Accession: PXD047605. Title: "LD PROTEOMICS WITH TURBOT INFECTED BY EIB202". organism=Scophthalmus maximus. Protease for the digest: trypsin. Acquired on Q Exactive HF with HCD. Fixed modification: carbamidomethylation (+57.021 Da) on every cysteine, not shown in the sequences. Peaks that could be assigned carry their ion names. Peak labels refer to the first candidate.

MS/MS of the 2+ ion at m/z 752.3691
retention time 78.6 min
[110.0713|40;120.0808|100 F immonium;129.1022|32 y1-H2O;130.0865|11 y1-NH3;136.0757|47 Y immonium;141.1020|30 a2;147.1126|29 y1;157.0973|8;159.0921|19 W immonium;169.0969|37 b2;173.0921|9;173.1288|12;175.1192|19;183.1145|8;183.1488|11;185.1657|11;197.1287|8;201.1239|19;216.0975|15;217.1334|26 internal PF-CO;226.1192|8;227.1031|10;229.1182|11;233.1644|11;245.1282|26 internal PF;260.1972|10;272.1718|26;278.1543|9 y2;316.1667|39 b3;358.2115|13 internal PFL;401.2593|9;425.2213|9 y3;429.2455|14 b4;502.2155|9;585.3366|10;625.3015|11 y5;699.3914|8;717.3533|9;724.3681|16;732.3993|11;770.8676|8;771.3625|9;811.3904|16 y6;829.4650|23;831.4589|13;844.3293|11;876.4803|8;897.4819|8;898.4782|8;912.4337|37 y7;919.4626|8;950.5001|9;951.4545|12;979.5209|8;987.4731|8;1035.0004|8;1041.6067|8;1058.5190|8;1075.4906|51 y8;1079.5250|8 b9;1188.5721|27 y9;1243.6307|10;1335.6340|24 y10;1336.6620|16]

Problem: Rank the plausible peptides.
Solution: APFLYTWAEFMK
Estimated confidence: 99%
Other contenders: nothing close